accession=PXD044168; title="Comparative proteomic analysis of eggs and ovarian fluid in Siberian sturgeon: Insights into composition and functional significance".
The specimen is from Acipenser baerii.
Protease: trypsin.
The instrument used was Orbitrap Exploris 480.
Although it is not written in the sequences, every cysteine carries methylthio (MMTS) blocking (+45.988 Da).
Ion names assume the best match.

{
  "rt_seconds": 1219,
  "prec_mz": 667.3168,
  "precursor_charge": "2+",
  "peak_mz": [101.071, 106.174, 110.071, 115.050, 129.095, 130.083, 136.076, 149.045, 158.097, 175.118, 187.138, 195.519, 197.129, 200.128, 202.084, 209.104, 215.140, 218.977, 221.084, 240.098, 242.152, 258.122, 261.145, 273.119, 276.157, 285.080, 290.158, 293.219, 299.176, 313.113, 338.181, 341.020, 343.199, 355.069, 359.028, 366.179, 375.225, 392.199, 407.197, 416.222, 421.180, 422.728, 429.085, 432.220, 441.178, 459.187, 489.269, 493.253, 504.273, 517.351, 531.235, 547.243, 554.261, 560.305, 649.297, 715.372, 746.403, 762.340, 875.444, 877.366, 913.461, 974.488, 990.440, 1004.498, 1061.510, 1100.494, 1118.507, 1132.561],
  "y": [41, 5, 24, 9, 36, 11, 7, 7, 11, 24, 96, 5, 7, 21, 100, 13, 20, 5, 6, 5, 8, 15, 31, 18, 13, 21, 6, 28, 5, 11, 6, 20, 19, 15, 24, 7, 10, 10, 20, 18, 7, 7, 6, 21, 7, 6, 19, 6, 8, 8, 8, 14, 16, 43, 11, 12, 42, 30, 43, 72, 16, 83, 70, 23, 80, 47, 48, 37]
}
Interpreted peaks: 375.225: y3, 489.269: y4, 560.305: y5, 746.403: y7, 875.444: y8, 1004.498: y9, 1061.510: y10, 1132.561: y11, 202.084: b2, 273.119: b3, 459.187: b5, 313.113: b4-NH3, 441.178: b5-H2O
Ranking:
1. SNAGEESVANLDK | high, 99%
Elemental formula: C53H88N16O24
Calculated monoisotopic mass: 1332.6157 Da
Mass error: +2.5 ppm
Bonds covered: 8 of 12
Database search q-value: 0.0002
Neutral mass: 1332.619 Da
Residues whose order the peaks leave open: S1-N2, S7-V8, L11-K13
Looks chimeric with: TIQIDNTDAEGR (2+, m/z 666.82): 175.118: y1, 215.140: b2, 343.199: b3, 432.220: y4, 762.340: y7, 877.366: y8, 1118.507: y10